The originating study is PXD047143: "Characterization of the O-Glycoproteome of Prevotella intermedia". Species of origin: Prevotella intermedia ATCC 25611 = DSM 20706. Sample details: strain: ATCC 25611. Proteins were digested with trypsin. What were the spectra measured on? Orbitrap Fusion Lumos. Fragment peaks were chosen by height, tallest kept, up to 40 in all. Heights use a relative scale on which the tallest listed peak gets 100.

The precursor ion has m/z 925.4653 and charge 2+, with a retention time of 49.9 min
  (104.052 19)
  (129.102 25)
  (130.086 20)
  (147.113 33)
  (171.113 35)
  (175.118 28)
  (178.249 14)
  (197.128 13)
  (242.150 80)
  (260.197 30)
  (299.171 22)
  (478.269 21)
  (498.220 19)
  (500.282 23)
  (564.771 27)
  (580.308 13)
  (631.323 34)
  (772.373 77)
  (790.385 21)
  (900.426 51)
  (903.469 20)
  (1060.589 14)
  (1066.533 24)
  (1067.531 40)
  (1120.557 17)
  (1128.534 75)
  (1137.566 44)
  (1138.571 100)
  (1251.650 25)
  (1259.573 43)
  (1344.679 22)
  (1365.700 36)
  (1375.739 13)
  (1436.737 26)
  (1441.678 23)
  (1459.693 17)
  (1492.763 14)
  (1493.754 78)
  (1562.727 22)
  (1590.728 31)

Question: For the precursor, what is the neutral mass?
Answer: Using (m/z − 1.00728) × 2, the mass is 1848.916 Da.

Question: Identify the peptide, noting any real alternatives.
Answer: TRIEMPGDLDMLSMIK
How sure: almost certain

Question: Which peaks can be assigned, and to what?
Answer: 147.113 is y1, 260.197 is y2, 478.269 is y4, 500.282 is b4, 631.323 is b5, 900.426 is b8, 1128.534 is b10, 564.771 is b10++, 1259.573 is b11, 1459.693 is b13, 1590.728 is b14, 129.102 is y1-H2O, 130.086 is y1-NH3, 1441.678 is b13-H2O, 1562.727 is a14, 498.220 is PGDLD internal, 104.052 is imm. M

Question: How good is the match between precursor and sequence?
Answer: Calc. m/z 925.4647, error +0.7 ppm.

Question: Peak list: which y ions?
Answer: y1, y2 and y4.

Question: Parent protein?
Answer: Zinc metalloprotease (rseP, A0A2D3LJ15), residues 204 to 219 (other genes whose proteins hold it: 2).

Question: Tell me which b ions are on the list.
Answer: b4, b5, b8, b10, b11, b13 and b14.